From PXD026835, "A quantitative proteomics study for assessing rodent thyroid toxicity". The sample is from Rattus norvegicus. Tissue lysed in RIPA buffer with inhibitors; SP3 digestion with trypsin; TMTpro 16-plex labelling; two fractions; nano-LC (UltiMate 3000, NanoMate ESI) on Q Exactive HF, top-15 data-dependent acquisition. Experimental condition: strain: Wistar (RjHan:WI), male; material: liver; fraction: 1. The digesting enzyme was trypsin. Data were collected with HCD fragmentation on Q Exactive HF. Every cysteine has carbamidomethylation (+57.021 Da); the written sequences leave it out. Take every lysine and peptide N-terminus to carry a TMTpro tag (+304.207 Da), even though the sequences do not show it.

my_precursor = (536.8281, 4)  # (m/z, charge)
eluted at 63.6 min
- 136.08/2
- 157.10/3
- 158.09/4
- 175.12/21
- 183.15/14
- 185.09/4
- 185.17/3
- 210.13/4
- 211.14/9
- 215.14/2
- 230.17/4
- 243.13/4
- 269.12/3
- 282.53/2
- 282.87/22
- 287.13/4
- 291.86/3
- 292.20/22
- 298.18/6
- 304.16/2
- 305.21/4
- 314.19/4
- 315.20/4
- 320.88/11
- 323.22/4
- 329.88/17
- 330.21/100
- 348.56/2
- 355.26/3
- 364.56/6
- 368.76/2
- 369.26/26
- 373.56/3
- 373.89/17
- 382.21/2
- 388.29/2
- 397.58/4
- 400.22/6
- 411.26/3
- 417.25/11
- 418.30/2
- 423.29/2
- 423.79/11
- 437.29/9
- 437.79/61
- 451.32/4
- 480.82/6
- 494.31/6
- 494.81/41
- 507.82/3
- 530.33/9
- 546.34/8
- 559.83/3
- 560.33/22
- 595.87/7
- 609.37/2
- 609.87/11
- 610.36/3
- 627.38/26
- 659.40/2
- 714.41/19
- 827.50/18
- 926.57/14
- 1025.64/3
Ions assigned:
175.12  y1 +R
304.16  y2 +E
417.25  y3 +L
530.33  y4 +I
627.38  y5 +P
314.19  y5 2+
714.41  y6 +S
827.50  y7 +I
926.57  y8 +V
1025.64  y9 +V
369.26  b1 2+ +K
437.79  b2 2+ +H
292.20  b2 3+
494.81  b3 2+ +N
330.21  b3 3+
560.33  b4 2+ +M
373.89  b4 3+
609.87  b5 2+ +V
659.40  b6 2+ +V
158.09  y1-NH3
287.13  y2-NH3
400.22  y3-NH3
609.37  y5-H2O
610.36  y5-NH3
157.10  SP-CO internal
183.15  PI-CO internal
185.09  SP internal
211.14  PI internal
215.14  LE-CO internal
243.13  LE internal
298.18  ISP internal
411.26  ISPI internal
305.21  whole tag
Plausible peptides:
1. KHNMVVISPILER | 99%
Modified residues: only the fixed ones; Calculated monoisotopic mass: 2143.2797 Da; Matched intensity: 75%; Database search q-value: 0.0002; Protein: Beta-ureidopropionase (Upb1, Q03248); Position in protein: 157-169; Taxon: Rattus norvegicus; Observed mass: 2143.283 Da; Residues the ladder does not order: none